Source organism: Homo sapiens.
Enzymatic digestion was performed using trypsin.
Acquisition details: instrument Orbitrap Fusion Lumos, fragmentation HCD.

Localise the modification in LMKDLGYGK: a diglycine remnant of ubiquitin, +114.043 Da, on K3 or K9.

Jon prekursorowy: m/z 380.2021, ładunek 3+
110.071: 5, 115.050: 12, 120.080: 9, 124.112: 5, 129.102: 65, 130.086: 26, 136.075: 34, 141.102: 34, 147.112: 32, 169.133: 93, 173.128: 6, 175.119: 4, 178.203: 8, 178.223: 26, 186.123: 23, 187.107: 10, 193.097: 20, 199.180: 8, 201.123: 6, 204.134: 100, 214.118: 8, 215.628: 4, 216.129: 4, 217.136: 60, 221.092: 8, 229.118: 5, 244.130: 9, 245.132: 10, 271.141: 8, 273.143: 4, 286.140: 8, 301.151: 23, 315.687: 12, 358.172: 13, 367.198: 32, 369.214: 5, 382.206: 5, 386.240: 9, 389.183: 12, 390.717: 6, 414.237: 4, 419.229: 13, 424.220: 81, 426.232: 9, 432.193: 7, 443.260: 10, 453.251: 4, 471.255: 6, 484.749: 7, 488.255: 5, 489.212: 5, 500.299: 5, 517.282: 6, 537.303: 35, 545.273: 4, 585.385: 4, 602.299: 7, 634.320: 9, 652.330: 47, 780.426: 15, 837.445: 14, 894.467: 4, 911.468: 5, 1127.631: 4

Agreement with y2 at 204.134, y4 at 424.220 and y6 at 652.330 is found for K3 but not for K9. The modification resides on K3; written in full, LMK[GG]DLGYGK.

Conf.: confident, 99%
What each peak is: {"y1-H2O": 129.102, "y1-NH3": 130.086, "imm. Y": 136.075, "y1": 147.112, "y2-H2O": 186.123, "y2-NH3": 187.107, "internal-GY-CO": 193.097, "internal-DL-CO": 201.123, "y2": 204.134, "a2": 217.136, "internal-GY": 221.092, "internal-DL": 229.118, "b2": 245.132, "internal-DLG": 286.140, "internal-K[GG]D": 358.172, "y3": 367.198, "y4": 424.220, "internal-K[GG]DL": 471.255, "internal-MK[GG]D": 489.212, "y5": 537.303, "b4": 602.299, "y6-H2O": 634.320, "y6": 652.330, "y7": 894.467}